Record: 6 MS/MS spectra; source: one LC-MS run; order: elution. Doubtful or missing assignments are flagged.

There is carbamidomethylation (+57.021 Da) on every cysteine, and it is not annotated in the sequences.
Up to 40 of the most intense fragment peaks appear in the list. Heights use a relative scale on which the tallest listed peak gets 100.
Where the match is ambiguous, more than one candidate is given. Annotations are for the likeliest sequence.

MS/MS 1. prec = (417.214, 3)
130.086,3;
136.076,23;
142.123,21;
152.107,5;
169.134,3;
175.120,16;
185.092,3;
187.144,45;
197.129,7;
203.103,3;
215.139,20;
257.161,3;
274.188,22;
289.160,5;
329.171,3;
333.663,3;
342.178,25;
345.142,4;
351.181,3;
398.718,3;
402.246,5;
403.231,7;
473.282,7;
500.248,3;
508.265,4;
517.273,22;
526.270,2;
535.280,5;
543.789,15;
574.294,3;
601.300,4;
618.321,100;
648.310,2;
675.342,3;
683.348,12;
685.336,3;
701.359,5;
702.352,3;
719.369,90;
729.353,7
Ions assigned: 175.120 is y1, 289.160 is y2, 402.246 is y3, 473.282 is y4, 508.265 is y8++, 543.789 is y9++, 648.310 is b5, 535.280 is y9-NH3++, 136.076 is Y immonium
Suggested sequence: YAREQEAINR - probable, 95%
Mods: none; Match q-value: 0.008; Species: Ramazzottius varieornatus

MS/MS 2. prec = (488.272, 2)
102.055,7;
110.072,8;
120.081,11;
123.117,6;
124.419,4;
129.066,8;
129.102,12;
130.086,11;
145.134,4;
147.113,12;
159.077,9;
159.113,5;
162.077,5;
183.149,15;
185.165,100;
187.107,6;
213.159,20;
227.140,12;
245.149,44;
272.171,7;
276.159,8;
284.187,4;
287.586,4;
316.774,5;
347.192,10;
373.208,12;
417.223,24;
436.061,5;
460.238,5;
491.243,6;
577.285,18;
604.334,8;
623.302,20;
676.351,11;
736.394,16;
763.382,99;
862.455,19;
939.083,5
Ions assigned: 147.113 is y1, 276.159 is y2, 347.192 is y3, 577.285 is y5, 676.351 is y6, 763.382 is y7, 862.455 is y8, 213.159 is b2, 129.102 is y1-H2O, 130.086 is y1-NH3, 185.165 is a2, 159.113 is internal VS-CO, 187.107 is internal VS, 102.055 is E immonium
Suggested sequence: LVSVTEAEK - secure, 99%
Mods: none; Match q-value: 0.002; Species: Ramazzottius varieornatus

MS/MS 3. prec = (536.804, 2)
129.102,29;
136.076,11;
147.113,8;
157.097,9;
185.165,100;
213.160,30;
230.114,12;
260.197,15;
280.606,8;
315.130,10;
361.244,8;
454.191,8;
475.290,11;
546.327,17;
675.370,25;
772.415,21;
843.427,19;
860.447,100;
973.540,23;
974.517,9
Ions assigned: -
Suggested sequence: none found

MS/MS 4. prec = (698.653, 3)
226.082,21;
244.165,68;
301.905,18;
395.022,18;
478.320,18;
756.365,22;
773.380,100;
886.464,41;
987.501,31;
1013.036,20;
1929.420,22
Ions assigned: 244.165 is y2, 773.380 is y7, 886.464 is y8, 987.501 is y9, 756.365 is y7-NH3, 226.082 is b2-H2O
Suggested sequence: ENSTDLDSSSATINSQAEPK - uncertain, 60%

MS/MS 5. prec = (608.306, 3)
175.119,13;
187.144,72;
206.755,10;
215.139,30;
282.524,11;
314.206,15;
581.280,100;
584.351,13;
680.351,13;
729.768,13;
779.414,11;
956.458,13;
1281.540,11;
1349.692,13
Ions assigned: 175.119 is y1, 581.280 is y5, 680.351 is y6, 779.414 is y7, 215.139 is b2, 314.206 is b3, 187.144 is a2
Suggested sequence: TIVVEWDSNVVPGHDR - probable, 90%
Mods: none; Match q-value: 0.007; Species: Ramazzottius varieornatus

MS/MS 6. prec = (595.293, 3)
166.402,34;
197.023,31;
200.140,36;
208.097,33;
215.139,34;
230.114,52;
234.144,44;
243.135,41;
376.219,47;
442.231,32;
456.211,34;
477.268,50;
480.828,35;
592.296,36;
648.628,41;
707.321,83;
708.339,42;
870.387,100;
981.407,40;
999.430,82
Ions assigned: 234.144 is y2, 376.219 is y4, 477.268 is y5, 592.296 is y6, 707.321 is y7, 870.387 is y8, 999.430 is y9, 230.114 is b2, 215.139 is internal LE-CO, 243.135 is internal LE
Suggested sequence: TQLESLLEYDDTAASK - secure, 99%
Mods: none; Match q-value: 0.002; Species: Ramazzottius varieornatus

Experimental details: The study's record names Ramazzottius varieornatus and Hypsibius exemplaris. Experimental condition: material: storage cells; treatment: starved 48 h. Digested with trypsin. Note that the data were acquired on Orbitrap Exploris 480 with HCD fragmentation.